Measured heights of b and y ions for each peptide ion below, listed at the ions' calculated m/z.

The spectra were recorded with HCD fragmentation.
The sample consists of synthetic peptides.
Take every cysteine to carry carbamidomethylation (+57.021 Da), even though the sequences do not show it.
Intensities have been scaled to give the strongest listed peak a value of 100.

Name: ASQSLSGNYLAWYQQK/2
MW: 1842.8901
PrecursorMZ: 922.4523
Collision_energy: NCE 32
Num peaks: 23
147.113 8 y1
159.076 7 b2
275.171 23 y2
287.135 11 b3
374.167 25 b4
403.230 26 y3
487.251 7 b5
566.293 100 y4
574.283 5 b6
631.305 2 b7
745.348 2 b8
752.373 81 y5
823.410 67 y6
908.411 8 b9
936.494 39 y7
1021.495 2 b10
1092.532 2 b11
1099.557 22 y8
1213.600 11 y9
1270.621 36 y10
1357.654 66 y11
1470.738 13 y12
1557.770 15 y13

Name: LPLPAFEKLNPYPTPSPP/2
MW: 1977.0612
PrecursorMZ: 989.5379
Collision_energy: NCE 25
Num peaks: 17
211.144 24 b2
213.123 100 y2
324.228 28 b3
397.208 45 y4
595.309 37 y6
791.437 13 b14++
827.927 51 y15++
855.425 26 y8
883.480 40 b16++
932.996 11 y17++
969.468 11 y9
1123.651 30 b10
1210.647 9 y11
1383.767 29 b12
1581.868 17 b14
1654.848 23 y15
1765.952 13 b16

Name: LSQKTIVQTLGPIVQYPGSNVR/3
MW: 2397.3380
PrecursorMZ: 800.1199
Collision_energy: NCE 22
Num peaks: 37
175.119 5 y1
315.172 11 y6++
329.182 2 b3
396.704 5 y7++
449.771 5 b8++
460.733 4 y8++
500.295 11 b9++
510.267 4 y9++
532.284 2 y5
556.837 3 b10++
585.348 11 b11++
615.336 61 y11++
629.337 100 y6
633.874 7 b12++
643.846 32 y12++
671.409 10 b6
690.417 14 b13++
700.388 5 y13++
739.951 10 b14++
750.912 5 y14++
770.477 16 b7
792.400 58 y7
803.980 13 b15++
814.941 5 y15++
885.512 20 b16++
898.536 10 b8
920.458 64 y8
999.583 13 b9
1019.527 34 y9
1099.618 2 y20++
1112.667 24 b10
1132.611 5 y10
1169.689 29 b11
1229.664 25 y11
1286.685 24 y12
1379.826 4 b13
1500.817 2 y14

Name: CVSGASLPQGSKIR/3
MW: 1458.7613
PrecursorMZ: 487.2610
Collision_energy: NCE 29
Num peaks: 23
175.119 4 y1
260.106 18 b2
280.679 1 y5++
288.203 1 y2
344.709 1 y6++
347.138 5 b3
393.235 55 y7++
416.298 1 y3
449.777 5 y8++
475.197 1 b5
493.293 6 y9++
503.330 3 y4
528.812 5 y10++
557.322 8 y11++
560.352 19 y5
562.229 2 b6
600.838 44 y12++
650.373 3 y13++
675.313 1 b7
688.410 10 y6
785.463 100 y7
898.547 5 y8
985.579 5 y9

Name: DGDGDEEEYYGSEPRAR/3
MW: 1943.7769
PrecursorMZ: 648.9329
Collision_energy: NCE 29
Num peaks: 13
173.056 29 b2
175.119 21 y1
288.083 28 b3
386.707 12 y7++
460.131 12 b5
468.238 22 y8++
549.770 41 y9++
614.291 79 y10++
678.813 57 y11++
743.334 86 y12++
800.847 36 y13++
829.358 100 y14++
886.872 32 y15++

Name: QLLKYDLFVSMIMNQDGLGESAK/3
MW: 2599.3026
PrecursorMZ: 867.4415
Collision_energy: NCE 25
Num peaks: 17
305.182 25 y3
491.246 28 y5
560.824 14 b9++
575.264 14 y11++
604.330 57 y6
604.340 57 b10++
631.806 13 y12++
661.352 49 y7
776.378 36 y8
790.376 13 y15++
970.486 16 b16++
1018.480 61 y10
1021.572 20 b8
1120.640 20 b9
1149.521 100 y11
1262.604 28 y12
1338.713 17 b11

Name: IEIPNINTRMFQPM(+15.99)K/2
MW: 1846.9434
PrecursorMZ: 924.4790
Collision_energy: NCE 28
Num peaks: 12
243.134 35 b2
356.218 4 b3
391.201 38 y3
519.260 3 y4
746.874 100 y12++
803.416 36 y13++
867.937 3 y14++
1054.517 3 y8
1168.560 6 y9
1329.698 7 b11
1457.757 40 b12
1492.740 23 y12